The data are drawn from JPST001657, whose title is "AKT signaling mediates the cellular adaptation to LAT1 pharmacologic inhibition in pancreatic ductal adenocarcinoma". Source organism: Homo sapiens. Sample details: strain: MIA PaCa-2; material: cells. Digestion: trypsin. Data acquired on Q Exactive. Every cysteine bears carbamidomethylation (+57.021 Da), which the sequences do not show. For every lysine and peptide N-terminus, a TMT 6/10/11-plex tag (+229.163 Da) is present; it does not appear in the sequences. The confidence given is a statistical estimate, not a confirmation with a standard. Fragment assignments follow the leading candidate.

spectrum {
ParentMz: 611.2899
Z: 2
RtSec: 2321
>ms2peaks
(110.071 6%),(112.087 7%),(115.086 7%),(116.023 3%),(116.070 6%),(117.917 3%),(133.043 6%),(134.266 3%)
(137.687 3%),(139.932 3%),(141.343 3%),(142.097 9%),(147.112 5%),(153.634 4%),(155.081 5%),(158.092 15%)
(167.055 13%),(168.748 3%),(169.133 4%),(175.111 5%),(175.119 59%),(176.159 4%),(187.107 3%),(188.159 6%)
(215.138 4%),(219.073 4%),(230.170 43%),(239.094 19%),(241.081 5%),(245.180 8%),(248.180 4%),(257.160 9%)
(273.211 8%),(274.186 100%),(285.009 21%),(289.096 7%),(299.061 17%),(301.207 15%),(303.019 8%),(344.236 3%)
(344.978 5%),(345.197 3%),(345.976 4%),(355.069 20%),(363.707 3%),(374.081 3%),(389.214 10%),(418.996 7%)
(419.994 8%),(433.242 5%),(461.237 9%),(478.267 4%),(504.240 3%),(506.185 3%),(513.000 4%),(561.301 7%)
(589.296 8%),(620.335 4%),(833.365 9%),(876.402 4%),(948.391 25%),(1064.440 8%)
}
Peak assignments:
175.119 → y1
274.186 → y2
389.214 → y3
504.240 → y4
301.207 → b1
461.237 → b2
589.296 → b3
833.365 → b5
948.391 → b6
158.092 → y1-NH3
257.160 → y2-NH3
273.211 → a1
433.242 → a2
561.301 → a3
289.096 → internal-CQ
112.087 → immonium R-NH3
133.043 → immonium C(cam)
230.170 → tag ion
Best hit: ACQEDDVR
Match confidence: confident, 99%
Other candidates: -
Calculated mass: 1220.5658 Da | Precursor mass error: -0.5 ppm | Explained intensity: 56% | Cleavages seen: 7 of 7 | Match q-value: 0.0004 | Measured neutral mass: 1220.565 Da | Stretches of unproven order: none